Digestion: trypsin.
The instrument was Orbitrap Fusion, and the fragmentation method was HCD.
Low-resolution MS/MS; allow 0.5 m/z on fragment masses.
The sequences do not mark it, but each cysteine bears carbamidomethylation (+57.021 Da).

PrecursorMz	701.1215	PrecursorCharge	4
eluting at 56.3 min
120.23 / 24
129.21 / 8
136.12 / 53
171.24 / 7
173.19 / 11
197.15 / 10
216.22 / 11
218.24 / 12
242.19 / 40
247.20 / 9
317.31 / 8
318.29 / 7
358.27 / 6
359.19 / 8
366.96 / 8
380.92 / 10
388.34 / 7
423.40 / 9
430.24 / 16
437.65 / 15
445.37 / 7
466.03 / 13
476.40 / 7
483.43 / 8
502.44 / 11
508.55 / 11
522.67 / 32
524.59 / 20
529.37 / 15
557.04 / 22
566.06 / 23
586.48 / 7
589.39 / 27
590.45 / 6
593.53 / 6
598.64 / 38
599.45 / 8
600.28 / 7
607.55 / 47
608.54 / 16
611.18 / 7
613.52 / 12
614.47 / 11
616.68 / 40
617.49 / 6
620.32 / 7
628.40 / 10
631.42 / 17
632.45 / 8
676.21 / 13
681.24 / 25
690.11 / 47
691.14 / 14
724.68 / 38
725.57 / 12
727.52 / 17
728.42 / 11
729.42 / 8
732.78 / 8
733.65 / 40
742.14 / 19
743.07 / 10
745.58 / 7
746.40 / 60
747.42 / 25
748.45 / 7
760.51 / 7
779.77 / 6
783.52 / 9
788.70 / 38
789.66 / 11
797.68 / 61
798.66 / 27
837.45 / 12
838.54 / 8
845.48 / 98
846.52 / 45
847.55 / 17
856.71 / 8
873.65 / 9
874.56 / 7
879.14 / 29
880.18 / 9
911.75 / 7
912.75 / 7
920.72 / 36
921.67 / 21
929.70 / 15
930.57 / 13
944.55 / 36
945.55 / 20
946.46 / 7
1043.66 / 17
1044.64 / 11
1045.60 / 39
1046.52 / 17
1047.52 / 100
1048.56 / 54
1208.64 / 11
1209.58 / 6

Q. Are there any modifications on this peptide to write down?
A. No modifications to list.

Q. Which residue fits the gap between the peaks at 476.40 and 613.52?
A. Between the peaks lies a gap of 137.12, matching histidine (H), for which the residue mass is 137.06.

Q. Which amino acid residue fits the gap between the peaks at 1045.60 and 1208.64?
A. Spacing 163.04 -> tyrosine (Y), residue mass 163.06.

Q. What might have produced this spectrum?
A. KPIHHFLGISTFSQYTVVDENAVAK, very strong

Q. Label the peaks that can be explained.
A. 218.24 = y2; 317.31 = y3; 388.34 = y4; 502.44 = y5; 631.42 = y6; 746.40 = y7; 845.48 = y8; 423.40 = y8++; 944.55 = y9; 1045.60 = y10; 1208.64 = y11; 476.40 = b4; 613.52 = b5; 760.51 = b6; 380.92 = b6++; 873.65 = b7; 466.03 = b8++; 1043.66 = b9; 522.67 = b9++; 566.06 = b10++; 616.68 = b11++; 690.11 = b12++; 733.65 = b13++; 797.68 = b14++; 879.14 = b15++; 929.70 = b16++; 129.21 = y1-H2O; 788.70 = b14-H2O++; 920.72 = b16-H2O++; 724.68 = b19+++ or b13-H2O++; 120.23 = imm F; 136.12 = imm Y; 632.45 = y6 isotope; 747.42 = y7 isotope; 846.52 = y8 isotope; 945.55 = y9 isotope; 1044.64 = b9 isotope; 1046.52 = y10 isotope; 1209.58 = y11 isotope

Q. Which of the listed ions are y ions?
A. y2, y3, y4, y5, y6, y7, y8, y9, y10 and y11.